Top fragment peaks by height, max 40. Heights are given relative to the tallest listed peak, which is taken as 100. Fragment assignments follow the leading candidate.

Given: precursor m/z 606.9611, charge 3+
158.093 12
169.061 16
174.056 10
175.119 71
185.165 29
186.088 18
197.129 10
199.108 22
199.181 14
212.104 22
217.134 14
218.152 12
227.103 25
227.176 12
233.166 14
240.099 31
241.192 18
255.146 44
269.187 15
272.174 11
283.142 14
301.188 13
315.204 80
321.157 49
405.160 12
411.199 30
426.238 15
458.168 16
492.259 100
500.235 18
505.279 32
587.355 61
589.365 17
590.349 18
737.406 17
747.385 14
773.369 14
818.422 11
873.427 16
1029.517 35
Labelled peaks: 158.093 [a2], 169.061 [b2-NH3], 175.119 [y1], 186.088 [b2], 255.146 [a3], 283.142 [b3], 405.160 [int. PFC(+57.02)], 587.355 [y5], 747.385 [y6], 818.422 [y7], 1029.517 [y9]
Interpretation: GQPFC(+57.02)SLPNAC(+57.02)PLTTR
Match confidence: 0.90
Next best: none
Modifications: carbamidomethylation on C5 and carbamidomethylation on C11
Elemental formula: C77H123N23O24S2
Calculated monoisotopic mass: 1817.8553 Da
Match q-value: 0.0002
Measured neutral mass: 1817.861 Da

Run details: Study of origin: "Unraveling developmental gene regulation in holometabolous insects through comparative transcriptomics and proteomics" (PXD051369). The sample was obtained from Bombyx mori. Experimental condition: material: whole animal; time: pupa, day 3 post-pupation; stage: pupa. The proteins had been digested by trypsin. These are HCD spectra acquired on Orbitrap Exploris 480.